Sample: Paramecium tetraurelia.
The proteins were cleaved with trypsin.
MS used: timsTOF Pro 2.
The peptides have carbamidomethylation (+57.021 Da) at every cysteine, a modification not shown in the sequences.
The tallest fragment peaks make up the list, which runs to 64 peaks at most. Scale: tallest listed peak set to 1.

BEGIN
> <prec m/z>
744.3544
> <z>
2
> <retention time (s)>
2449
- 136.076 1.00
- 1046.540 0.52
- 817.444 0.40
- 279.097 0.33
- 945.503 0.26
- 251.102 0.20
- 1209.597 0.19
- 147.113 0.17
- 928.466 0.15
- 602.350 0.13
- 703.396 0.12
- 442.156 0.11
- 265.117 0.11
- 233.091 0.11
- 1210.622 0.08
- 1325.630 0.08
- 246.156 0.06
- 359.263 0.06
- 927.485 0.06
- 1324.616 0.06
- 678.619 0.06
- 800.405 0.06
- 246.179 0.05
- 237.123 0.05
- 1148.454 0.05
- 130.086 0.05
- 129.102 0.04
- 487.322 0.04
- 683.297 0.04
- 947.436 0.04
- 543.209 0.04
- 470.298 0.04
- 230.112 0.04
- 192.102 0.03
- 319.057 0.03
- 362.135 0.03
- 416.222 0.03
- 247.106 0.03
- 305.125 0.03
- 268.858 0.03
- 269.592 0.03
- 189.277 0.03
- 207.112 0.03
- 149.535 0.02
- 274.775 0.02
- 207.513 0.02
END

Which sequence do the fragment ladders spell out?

The neutral mass calculated from the precursor m/z 744.3544 and charge 2+ is 1486.694 Da.

We read the y series from the C-terminus, starting from water plus a proton (19.018):
y1 147.113: +128.095 = K
y2 246.179: +99.066 = V
y3 359.263: +113.084 = L/I
y4 487.322: +128.059 = Q
y5 602.350: +115.028 = D
y6 703.396: +101.046 = T
y7 817.444: +114.048 = N
y8 945.503: +128.059 = Q
y9 1046.540: +101.037 = T
y10 1209.597: +163.057 = Y
y11 1324.616: +115.019 = D
MH+ exceeds the last y ion by 163.09, corresponding to Y

b series, N-terminal residue first, counted from a proton (1.007):
b2 279.097: +278.090 = tentatively D + Y, or F + M, or M + M(+15.99), order unknown
b3 442.156: +163.059 = Y
b4 543.209: +101.053 = T

Peptide matched to the spectrum: YDYTQNTDQLVK, computed mass 1486.694 Da. The mass differences alone cannot distinguish L from I.

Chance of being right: 0.99
Marked peaks: {"y1-H2O": 129.102, "y1-NH3": 130.086, "Imm-Y": 136.076, "y1": 147.113, "int. TQ": 230.112, "int. YT-CO": 237.123, "y2": 246.179, "int. YT-H2O": 247.106, "a2": 251.102, "int. YT": 265.117, "b2": 279.097, "y3": 359.263, "b3": 442.156, "y4-NH3": 470.298, "y4": 487.322, "b4": 543.209, "y5": 602.350, "y6": 703.396, "y7-NH3": 800.405, "y7": 817.444, "y8-H2O": 927.485, "y8-NH3": 928.466, "y8": 945.503, "y9": 1046.540, "y10": 1209.597, "y11": 1324.616, "y11 isotope": 1325.630}